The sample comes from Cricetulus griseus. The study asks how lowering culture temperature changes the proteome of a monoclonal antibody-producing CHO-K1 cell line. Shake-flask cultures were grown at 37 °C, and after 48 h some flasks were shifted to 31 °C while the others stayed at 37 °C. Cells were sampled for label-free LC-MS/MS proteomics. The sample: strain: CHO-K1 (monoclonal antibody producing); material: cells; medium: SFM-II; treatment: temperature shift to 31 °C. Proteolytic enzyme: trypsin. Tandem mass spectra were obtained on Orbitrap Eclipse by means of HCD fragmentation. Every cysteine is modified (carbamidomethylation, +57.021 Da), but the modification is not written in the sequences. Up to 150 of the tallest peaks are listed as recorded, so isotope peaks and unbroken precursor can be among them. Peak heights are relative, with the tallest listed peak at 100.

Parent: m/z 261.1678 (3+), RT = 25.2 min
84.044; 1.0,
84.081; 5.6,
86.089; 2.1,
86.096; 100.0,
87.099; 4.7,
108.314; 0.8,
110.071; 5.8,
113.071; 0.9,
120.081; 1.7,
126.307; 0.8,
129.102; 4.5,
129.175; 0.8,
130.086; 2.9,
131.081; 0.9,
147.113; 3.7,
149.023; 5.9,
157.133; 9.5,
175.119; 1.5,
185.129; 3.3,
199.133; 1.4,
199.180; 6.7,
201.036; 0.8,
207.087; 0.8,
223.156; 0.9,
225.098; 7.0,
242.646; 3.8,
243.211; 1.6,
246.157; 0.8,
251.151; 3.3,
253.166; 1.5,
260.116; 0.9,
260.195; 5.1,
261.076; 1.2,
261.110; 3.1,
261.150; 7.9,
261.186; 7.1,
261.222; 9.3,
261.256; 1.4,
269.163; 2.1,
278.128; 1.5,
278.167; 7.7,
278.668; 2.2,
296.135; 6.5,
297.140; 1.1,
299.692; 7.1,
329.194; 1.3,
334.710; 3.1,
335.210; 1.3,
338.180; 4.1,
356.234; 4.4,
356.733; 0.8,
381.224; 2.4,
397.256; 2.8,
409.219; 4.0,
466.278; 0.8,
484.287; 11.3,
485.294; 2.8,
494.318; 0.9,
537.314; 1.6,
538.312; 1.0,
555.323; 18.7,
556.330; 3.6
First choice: LLASHLK
Reliability: confident
Mods: none | Elemental formula: C36H64N10O9 | Mass error: -5.4 ppm | Explained intensity: 76% | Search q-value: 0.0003 | Observed mass: 780.482 Da
Peak identities:
- 84.081: imm(K-NH3)
- 86.096: imm(L/I)
- 87.099: imm(L/I) 13C
- 110.071: imm(H)
- 129.102: y1-H2O+
- 130.086: y1-NH3+
- 147.113: y1+
- 157.133: int LA-CO
- 185.129: int LA
- 199.133: y3++
- 199.180: a2+
- 207.087: int SH-H2O
- 223.156: int HL-CO
- 225.098: int SH
- 242.646: y4++
- 251.151: int HL
- 269.163: y5-H2O++
- 278.167: y5++
- 278.668: y5++ 13C
- 296.135: int ASH
- 297.140: int ASH 13C
- 334.710: y6++
- 335.210: y6++ 13C
- 338.180: int SHL
- 397.256: y3+
- 409.219: int LASH
- 466.278: y4-H2O+
- 484.287: y4+
- 485.294: y4+ 13C
- 537.314: y5-H2O+
- 538.312: y5-H2O+ 13C
- 555.323: y5+
- 556.330: y5+ 13C